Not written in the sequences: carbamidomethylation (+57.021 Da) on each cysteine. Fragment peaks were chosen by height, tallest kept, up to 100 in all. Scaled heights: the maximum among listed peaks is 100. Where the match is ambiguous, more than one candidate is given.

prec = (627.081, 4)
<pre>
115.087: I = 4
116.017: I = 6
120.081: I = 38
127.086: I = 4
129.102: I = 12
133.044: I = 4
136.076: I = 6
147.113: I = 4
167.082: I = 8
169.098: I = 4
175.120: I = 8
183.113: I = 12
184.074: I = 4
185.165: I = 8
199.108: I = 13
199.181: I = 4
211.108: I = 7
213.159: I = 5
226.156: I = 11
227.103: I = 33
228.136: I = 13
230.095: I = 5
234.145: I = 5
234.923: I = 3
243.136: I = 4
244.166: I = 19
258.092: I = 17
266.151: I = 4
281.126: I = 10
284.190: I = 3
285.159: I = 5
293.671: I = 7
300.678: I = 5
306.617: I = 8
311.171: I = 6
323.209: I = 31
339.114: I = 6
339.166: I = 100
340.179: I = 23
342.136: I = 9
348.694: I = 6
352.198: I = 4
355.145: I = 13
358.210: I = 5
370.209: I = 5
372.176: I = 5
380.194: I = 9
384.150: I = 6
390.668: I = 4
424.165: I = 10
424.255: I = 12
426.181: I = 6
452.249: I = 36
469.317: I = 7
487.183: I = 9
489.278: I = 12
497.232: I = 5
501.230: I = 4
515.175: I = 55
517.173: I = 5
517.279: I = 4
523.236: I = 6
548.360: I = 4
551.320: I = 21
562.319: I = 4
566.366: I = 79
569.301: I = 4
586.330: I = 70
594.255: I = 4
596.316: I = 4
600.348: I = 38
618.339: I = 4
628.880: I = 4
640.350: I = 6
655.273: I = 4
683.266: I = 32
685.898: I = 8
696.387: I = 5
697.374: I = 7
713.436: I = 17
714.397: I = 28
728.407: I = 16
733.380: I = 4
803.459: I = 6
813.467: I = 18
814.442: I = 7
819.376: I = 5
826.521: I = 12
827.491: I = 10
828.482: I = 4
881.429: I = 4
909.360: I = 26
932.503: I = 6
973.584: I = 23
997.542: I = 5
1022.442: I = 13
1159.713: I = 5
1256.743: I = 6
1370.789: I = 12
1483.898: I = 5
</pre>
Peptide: CPPCPAPELLGGPSVFLFPPKPK, probability 0.99
Theoretical neutral mass: 2504.2960 Da | Backbone bonds with an ion: 15 of 22 | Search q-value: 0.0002 | Neutral mass: 2504.295 Da | Stretches of unproven order: C1-P2, P5-A6, P7-E8, P13-V15, P20-K21
Fragment ions:
  566.366 y5
  515.175 b4
  120.081 imm(F)
  683.266 b6
  323.209 internal PPK
  909.360 b8
  973.584 y8
  244.166 y2
  713.436 y6
  258.092 b2
  1022.442 b9
  355.145 b3
  228.136 internal LGG
  129.102 y1-H2O
  1370.789 y13
  826.521 y7
  226.156 y2-H2O
  487.183 a4
  685.898 y13++
  469.317 y4
  523.236 internal PPCPA
  426.181 internal PCPA
  1256.743 y11
  358.210 internal LFP
  230.095 a2
  133.044 a1
  655.273 a6
  147.113 y1
  266.151 internal PAP
  628.880 y11++

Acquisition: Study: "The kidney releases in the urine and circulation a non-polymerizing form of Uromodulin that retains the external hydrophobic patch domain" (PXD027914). Taxon: Homo sapiens. Sample conditions: material: urine; method: Orbitrap Exploris 480, FAIMS 3 compensation voltages, 180 min gradient. Digestion protease: trypsin. Frag. method: HCD.